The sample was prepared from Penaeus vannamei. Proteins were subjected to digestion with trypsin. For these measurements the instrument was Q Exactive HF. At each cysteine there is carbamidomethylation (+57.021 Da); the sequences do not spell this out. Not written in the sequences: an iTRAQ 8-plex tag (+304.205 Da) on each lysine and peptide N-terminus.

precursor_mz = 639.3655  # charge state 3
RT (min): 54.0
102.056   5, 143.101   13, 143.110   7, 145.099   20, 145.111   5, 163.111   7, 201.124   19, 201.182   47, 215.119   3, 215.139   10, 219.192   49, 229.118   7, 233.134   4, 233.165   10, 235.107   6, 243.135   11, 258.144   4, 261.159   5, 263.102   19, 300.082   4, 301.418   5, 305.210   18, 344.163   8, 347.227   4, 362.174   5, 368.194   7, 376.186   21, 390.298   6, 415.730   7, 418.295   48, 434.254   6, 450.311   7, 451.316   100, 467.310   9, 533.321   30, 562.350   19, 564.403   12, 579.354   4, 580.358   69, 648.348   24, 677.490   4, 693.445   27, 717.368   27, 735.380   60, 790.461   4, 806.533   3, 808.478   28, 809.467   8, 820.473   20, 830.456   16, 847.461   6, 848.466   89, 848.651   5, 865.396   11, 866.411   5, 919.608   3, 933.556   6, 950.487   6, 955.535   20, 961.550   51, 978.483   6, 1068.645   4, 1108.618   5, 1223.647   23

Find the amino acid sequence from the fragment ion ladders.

For the precursor at m/z 639.3655 in charge state 3+, the neutral mass is 1915.075 Da.

With water plus a proton (19.018) as the starting point, the y ladder from the C-terminus reads:
y1 451.316: +432.298 = K(+304.21)
y2 580.358: +129.042 = E
y3 693.445: +113.087 = L/I
y4 808.478: +115.033 = D
y5 955.535: +147.057 = F
Interval from the last y ion to the full peptide (MH+): 960.55 = an unread stretch

b fragments, read from the N-terminus, starting with one proton (1.007):
b1 418.295: +417.288 = L/I with the terminal +304.21
b2 533.321: +115.026 = perhaps D
b3 648.348: +115.027 = D
b4 735.380: +87.032 = S
b5 848.466: +113.086 = L/I
b6 961.550: +113.084 = L/I
b7 1108.618: +147.068 = F
b8 1223.647: +115.029 = D
Subtract the last b ion from the whole peptide (MH+, less water): 674.42 = an unread stretch

What the steps support is L<115.026>DSLLFDLEK; they leave the rest open. Any L could be I.

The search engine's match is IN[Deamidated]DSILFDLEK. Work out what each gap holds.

115.026 = N[Deamidated] (calculated 115.027)
Whole peptide: calculated 1915.076 Da, measured 1915.075.

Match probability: 99%
Identified fragments:
102.06: imm(E)
201.12: SI internal
215.14: LE-CO internal
229.12: DL internal
233.17: LF-CO internal
235.11: FD-CO internal
243.14: LE internal
261.16: LF internal
263.10: FD internal
305.21: intact tag
347.23: y3++
376.19: LFD internal
390.30: a1
418.30: b1
451.32: y1
533.32: b2
562.35: y2-H2O
580.36: y2
648.35: b3
693.45: y3
717.37: b4-H2O
735.38: b4
790.46: y4-H2O
808.48: y4
820.47: a5
830.46: b5-H2O
848.47: b5
933.56: a6
955.54: y5
961.55: b6
1068.65: y6
1108.62: b7
1223.65: b8